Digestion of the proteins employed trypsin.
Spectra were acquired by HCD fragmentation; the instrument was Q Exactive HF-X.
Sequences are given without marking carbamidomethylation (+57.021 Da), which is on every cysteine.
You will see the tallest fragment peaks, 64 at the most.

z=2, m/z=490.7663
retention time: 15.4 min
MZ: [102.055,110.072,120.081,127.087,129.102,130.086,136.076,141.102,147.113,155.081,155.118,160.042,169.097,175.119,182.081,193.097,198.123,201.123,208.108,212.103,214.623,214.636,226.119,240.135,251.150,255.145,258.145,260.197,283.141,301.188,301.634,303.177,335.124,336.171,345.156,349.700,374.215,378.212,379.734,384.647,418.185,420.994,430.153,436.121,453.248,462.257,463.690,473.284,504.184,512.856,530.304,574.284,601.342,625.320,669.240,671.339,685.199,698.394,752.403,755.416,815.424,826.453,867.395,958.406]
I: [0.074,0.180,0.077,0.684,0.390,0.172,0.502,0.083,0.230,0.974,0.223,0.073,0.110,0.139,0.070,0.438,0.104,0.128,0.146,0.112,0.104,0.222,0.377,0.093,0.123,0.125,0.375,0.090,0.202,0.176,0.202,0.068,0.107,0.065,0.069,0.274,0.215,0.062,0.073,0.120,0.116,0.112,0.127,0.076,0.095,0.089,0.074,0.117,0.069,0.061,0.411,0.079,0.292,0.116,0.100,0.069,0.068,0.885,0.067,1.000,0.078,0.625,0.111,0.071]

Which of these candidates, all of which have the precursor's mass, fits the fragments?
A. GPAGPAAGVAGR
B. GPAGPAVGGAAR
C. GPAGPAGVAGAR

Choice C, GPAGPAGVAGAR.

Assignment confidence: secure, 99%
Assignments: y1 at 175.119; y3 at 303.177; y4 at 374.215; y5 at 473.284; y6 at 530.304; y7 at 601.342; y8 at 698.394; y8²⁺ at 349.700; y9 at 755.416; y9²⁺ at 378.212; y10 at 826.453; y11²⁺ at 462.257; b2 at 155.081; b3 at 226.119; b4 at 283.141; b3-H2O at 208.108; a2 at 127.087; a3 at 198.123; a4 at 255.145; int(PA-CO) at 141.102; int(PA) at 169.097; int(PAGVAG) at 453.248